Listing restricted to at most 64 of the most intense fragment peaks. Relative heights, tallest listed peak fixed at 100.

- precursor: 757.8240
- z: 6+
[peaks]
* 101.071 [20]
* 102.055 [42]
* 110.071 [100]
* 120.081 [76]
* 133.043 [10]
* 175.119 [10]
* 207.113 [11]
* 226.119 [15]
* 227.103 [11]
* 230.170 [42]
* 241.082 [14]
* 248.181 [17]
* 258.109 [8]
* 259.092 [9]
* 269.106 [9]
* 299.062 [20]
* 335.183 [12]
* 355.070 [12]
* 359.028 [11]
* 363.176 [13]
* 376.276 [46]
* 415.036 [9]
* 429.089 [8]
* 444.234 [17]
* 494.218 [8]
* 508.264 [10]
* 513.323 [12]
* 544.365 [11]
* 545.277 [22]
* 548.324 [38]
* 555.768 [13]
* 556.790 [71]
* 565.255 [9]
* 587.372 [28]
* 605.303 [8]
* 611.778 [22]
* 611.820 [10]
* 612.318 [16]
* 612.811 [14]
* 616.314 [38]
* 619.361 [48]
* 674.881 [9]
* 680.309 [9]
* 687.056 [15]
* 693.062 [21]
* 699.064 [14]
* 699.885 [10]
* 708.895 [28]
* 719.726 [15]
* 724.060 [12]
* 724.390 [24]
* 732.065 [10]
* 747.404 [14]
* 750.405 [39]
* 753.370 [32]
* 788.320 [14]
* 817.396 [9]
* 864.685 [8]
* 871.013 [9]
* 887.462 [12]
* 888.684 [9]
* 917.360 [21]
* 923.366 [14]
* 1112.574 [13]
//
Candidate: (tmt)-DAEAHPQEDHGEEEC(cam)FHDC(cam)SASFEEEQPGAHMAGDK(tmt)
Confidence in the match: 0.90
Mass error: +2.1 ppm; Intensity explained: 65%; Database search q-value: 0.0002; From protein: Tetratricopeptide repeat domain 1 (Ttc1, A0ABK0LFF9); Residues: 48-83; Residues whose order the peaks leave open: D1-E3, P6-D9, G11-D18, C19-S22, F23-Q27, G29-A30, G34-D35
Fragment ions:
  376.276 y1
  548.324 y3
  619.361 y4
  750.405 y5
  887.462 y6
  444.234 y6^2
  508.264 y8^2
  1112.574 y9
  556.790 y9^2
  545.277 b3
  616.314 b4
  753.370 b5
  611.778 b9^2
  680.309 b10^2
  788.320 b18^3
  923.366 b22^3
  611.820 y10-18^2
  226.119 internal-PQ
  241.082 internal-EE-18
  258.109 internal-QE
  259.092 internal-EE
  269.106 internal-HM
  363.176 internal-HPQ
  494.218 internal-PGAHM
  565.255 internal-PGAHMA
  101.071 imm(Q)
  102.055 imm(E)
  110.071 imm(H)
  120.081 imm(F)
  133.043 imm(C(cam))
  230.170 whole tag

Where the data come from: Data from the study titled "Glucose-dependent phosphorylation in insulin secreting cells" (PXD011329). The sample originates from Rattus norvegicus. Recorded for this sample: strain: INS-1E; material: cell lysate; medium: Krebs-Ringer bicarbonate HEPES buffer; extract: TiO2 phosphopeptide-enriched; multiplexed conditions: high glucose 16.7 mM and low glucose 2.5 mM at 5, 30 and 60 min. The proteins underwent trypsin digestion. Instrument = LTQ Orbitrap Elite.